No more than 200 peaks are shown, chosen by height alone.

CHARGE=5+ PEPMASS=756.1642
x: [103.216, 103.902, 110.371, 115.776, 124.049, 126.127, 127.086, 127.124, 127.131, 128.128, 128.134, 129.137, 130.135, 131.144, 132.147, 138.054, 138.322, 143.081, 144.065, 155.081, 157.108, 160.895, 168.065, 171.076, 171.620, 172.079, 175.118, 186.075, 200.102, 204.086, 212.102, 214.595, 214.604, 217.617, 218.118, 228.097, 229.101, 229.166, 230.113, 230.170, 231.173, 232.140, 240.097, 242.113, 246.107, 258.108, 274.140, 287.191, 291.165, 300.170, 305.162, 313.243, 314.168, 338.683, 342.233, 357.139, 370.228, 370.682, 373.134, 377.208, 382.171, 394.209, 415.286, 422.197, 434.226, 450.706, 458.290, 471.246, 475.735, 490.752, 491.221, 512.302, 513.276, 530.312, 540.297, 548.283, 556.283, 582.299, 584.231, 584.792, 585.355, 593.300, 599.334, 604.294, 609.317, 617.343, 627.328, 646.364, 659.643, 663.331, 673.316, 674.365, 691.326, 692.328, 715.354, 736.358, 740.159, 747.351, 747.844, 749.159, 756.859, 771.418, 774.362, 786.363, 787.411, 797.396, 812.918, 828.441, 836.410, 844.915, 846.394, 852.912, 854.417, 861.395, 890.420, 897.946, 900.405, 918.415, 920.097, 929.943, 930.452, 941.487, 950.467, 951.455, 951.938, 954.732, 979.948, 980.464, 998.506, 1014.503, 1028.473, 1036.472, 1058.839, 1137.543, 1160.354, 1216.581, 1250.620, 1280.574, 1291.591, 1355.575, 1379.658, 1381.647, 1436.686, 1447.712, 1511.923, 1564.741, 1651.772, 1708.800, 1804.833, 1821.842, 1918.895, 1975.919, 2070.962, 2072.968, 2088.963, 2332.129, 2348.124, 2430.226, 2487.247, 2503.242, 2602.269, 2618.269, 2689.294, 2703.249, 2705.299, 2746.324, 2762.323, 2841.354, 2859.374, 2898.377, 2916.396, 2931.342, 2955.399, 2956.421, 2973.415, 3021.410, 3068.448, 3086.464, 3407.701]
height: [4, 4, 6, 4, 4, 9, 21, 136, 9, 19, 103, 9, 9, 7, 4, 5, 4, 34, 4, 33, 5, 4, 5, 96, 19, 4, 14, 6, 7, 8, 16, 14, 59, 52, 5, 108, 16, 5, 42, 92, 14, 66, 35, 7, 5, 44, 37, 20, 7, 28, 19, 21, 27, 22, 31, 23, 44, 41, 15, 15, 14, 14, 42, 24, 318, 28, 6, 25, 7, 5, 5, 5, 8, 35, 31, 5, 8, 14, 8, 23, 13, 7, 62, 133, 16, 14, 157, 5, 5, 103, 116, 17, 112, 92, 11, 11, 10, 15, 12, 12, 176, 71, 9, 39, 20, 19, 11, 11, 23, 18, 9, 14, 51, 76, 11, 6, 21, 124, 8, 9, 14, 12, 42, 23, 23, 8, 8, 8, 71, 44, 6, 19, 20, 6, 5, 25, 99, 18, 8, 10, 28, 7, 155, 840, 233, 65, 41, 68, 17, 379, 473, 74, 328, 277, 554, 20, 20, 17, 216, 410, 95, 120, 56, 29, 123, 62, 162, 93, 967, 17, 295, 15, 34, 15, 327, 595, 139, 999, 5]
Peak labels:
175.118 → y1
513.276 → y5
950.467 → y10
475.735 → y10^2+
582.299 → y12^2+
1250.620 → y13
1379.658 → y14
1436.686 → y15
1564.741 → y16
1651.772 → y17
1708.800 → y18
1821.842 → y19
1918.895 → y20
1975.919 → y21
2088.963 → y22
2503.242 → y24
2618.269 → y25
2705.299 → y26
2762.323 → y27
2859.374 → y28
2916.396 → y29
2973.415 → y30
3086.464 → y31
287.191 → b1
434.226 → b2
604.294 → b4
691.326 → b5
861.395 → b7
918.415 → b8
844.915 → b14^2+
929.943 → b16^2+
157.108 → y1-18
200.102 → y4-17^2+
774.362 → y16-17^2+
846.394 → y18-17^2+
979.948 → y21-17^2+
2070.962 → y22-18
1036.472 → y22-17^2+
2841.354 → y28-18
2898.377 → y29-18
2955.399 → y30-18
3068.448 → y31-18
370.228 → b2-64
540.297 → b4-64
627.328 → b5-64
673.316 → b5-18
786.363 → b6-18
797.396 → b7-64
854.417 → b8-64
900.405 → b8-18
836.410 → b14-17^2+
663.331 → a5
890.420 → a8
127.086 → int. GP-28
143.081 → int. P(ox)G-28
155.081 → int. GP
171.076 → int. P(ox)G
212.102 → int. GGP
228.097 → int. P(ox)GG
240.097 → int. P(ox)GS-18
242.113 → int. PGS
258.108 → int. P(ox)GS
357.139 → int. PGSD
382.171 → int. P(ox)GGPG
415.286 → int. GK(tmt)
530.312 → int. DGK(tmt)
585.355 → int. GK(tmt)P(ox)G
617.343 → int. SDGK(tmt)
771.418 → int. PGSDGK(tmt)
230.170 → intact tag
126.127 → tag reporter
127.124 → tag reporter
127.131 → tag reporter
128.128 → tag reporter
128.134 → tag reporter
129.137 → tag reporter
130.135 → tag reporter
131.144 → tag reporter
172.079 → int. P(ox)G iso1
229.101 → int. P(ox)GG iso1
231.173 → intact tag iso1
692.328 → b5 iso1
930.452 → b16^2+ iso1
2956.421 → y30-18 iso1
Best hit: (tmt)-GM(ox)P(ox)GSP(ox)GGPGSDGK(tmt)P(ox)GPP(ox)GSQGESGRP(ox)GPP(ox)GPSGPR
Est. probability: 55%
Observed mass: 3775.785 Da

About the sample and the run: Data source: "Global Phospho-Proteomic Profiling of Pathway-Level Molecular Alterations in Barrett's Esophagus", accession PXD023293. The sample was sourced from Homo sapiens. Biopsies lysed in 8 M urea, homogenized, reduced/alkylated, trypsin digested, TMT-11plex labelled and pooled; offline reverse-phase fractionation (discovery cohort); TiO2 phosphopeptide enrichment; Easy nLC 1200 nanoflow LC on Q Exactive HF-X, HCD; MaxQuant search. Sample conditions: material: esophageal biopsy; multiplexed: Barrett's esophagus, paired adjacent normal and non-Barrett's control biopsies. Proteins were proteolysed with trypsin. Spectra were acquired on Q Exactive HF-X. Note that fragments of known charge are reported as if singly charged.